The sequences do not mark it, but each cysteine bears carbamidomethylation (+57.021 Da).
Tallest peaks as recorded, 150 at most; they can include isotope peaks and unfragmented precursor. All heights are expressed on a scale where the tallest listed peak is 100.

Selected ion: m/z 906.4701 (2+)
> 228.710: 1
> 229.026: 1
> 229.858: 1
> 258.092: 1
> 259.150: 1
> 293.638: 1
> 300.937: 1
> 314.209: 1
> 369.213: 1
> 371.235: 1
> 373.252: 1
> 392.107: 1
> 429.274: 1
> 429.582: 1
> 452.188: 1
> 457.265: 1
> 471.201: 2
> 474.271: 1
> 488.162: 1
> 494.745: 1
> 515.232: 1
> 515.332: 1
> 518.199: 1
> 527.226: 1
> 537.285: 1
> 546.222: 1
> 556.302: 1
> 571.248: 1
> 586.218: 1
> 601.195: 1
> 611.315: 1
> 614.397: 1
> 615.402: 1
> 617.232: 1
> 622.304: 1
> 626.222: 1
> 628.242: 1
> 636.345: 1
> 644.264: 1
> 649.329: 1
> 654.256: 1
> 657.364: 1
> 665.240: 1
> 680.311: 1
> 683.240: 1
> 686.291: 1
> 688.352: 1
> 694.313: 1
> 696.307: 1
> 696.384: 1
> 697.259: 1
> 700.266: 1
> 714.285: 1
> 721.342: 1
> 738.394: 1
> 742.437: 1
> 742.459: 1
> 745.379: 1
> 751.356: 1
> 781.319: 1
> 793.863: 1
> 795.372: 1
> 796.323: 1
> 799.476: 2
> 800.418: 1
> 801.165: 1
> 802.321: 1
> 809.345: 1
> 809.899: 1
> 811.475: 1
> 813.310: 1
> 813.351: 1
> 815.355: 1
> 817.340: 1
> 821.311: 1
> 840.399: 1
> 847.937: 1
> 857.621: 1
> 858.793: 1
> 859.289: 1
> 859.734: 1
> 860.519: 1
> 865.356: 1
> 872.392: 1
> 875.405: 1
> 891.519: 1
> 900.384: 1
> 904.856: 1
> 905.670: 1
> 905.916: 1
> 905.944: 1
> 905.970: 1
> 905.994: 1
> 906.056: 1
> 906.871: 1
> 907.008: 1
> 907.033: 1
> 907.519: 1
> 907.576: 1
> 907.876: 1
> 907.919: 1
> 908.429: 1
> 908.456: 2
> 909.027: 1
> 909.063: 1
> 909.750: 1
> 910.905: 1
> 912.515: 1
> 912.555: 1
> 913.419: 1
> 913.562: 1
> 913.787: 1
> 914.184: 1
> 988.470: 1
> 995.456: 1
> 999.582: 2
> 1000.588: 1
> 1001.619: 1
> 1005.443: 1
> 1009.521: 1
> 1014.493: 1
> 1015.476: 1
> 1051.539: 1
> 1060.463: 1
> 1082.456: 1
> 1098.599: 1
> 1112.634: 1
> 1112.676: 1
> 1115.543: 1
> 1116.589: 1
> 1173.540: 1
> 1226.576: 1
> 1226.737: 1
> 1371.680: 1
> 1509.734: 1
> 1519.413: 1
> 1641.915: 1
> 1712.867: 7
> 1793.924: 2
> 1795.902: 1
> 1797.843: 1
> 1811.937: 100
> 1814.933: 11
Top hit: VPCNDGGISLGQVAAVVR
Probability: 90%
PTMs: only the fixed ones
Elemental formula: C76H130N24O25S
Calculated monoisotopic mass: 1810.9360 Da
Precursor mass error: -5.7 ppm
Cleavages seen: 11 of 17
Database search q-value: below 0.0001
Neutral mass: 1810.926 Da
Order not shown by the fragments: P2-N4, V16-R18
Peak labels: 373.252: y3, 471.201: b4, 515.332: y5, 586.218: b5, 614.397: y6, 626.222: b6-17, 683.240: b7-17, 700.266: b7, 742.459: y7, 796.323: b8-17, 799.476: y8, 813.351: b8, 847.937: y17-18^2+, 872.392: a9, 900.384: b9, 912.555: y9, 995.456: b10-18, 999.582: y10, 1000.588: y10 iso1, 1112.676: y11, 1226.737: y13, 1712.867: y17, 1811.937: precursor

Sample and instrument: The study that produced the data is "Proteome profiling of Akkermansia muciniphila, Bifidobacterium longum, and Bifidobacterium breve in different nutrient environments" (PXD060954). Sample: Akkermansia muciniphila ATCC BAA-835. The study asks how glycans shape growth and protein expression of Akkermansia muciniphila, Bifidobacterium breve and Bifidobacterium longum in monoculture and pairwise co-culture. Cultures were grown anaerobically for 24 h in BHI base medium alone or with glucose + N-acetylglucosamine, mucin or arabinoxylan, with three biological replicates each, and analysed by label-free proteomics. Sample details: strain: ATCC BAA-835; treatment: monoculture; medium: BHI base medium; material: cell pellet; time: 24 h. Protease used: trypsin. Source instrument: timsTOF Pro.